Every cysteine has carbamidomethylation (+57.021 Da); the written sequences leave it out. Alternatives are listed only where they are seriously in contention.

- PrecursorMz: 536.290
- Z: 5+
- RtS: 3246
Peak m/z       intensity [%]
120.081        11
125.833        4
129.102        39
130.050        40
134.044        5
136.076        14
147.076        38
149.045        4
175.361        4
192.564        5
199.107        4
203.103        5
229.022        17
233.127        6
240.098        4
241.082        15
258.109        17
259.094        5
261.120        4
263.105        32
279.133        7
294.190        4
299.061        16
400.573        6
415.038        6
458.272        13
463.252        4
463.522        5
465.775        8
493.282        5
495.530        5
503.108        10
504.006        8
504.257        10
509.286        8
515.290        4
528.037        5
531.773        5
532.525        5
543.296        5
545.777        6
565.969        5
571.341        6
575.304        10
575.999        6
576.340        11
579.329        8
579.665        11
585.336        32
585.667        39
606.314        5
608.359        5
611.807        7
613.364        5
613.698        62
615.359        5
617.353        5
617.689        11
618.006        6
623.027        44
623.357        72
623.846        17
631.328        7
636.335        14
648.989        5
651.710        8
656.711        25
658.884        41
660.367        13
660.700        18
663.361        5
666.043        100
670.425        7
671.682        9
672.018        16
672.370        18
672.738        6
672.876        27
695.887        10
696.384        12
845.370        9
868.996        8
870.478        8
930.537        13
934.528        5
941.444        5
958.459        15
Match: KKMNLGVGAYRDDNGKPYVLPSVR 90%
Modifications: none
Formula: C118H193N35O34S
Calculated monoisotopic mass: 2676.4170 Da
Explained intensity: 12%
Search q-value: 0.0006
Protein match: Aspartate aminotransferase, mitochondrial (GOT2, P00505)
Taxon: Homo sapiens
Fragment assignments:
b_2++	129.102
immonium Y	136.076
y_4+	458.272
y_8++	465.775
b_5+	615.359
y_17+++	636.335
y_6+	670.425
y_12++	672.876
y_8+	930.537

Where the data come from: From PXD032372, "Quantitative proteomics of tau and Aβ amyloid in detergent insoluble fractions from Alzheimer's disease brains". The biological source of the sample is Homo sapiens. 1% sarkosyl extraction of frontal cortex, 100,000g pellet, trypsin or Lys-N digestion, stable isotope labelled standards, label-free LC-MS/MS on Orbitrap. Sample details: material: frontal cortex; clinical group: Alzheimer's disease. Proteolysis was carried out with Lys-N. The measurements used Orbitrap Eclipse as the mass spectrometer and HCD for fragmentation.